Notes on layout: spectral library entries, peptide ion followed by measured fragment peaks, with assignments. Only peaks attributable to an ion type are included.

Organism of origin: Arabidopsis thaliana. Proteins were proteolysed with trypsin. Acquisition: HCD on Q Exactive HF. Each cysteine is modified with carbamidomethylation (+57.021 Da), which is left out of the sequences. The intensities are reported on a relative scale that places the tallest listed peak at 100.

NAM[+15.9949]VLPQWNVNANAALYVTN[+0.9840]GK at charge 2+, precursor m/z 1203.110
1860.932:80 y17
1843.910:15 y17-NH3
1842.909:10 y17-H2O
1635.818:17 y15
1449.741:17 y14
1337.624:16 b12-NH3
1335.692:10 y13
1236.613:27 y12
1122.575:13 y11
1051.543:12 y10
937.504:9 y9
930.970:13 y17++
866.468:11 y8
795.427:12 y7
682.344:19 y6
625.309:18 b6-NH3
545.275:29 b5
528.249:10 b5-NH3
526.239:12 internal-PQWN
519.278:16 y5
517.282:13 a5
481.277:13 b5-CH4SO
432.191:83 b4
420.209:21 y4
412.199:9 internal-PQW
404.197:16 a4
360.195:9 internal-M[+15.9949]VL
333.123:100 b3
319.161:13 y3
318.148:8 internal-AM[+15.9949]V
316.096:8 b3-NH3
247.111:13 internal-M[+15.9949]V
226.119:19 internal-PQ
211.144:10 internal-LP
204.134:15 y2
186.088:8 b2
183.149:8 internal-LP-CO
Estimated confidence: confident, 99%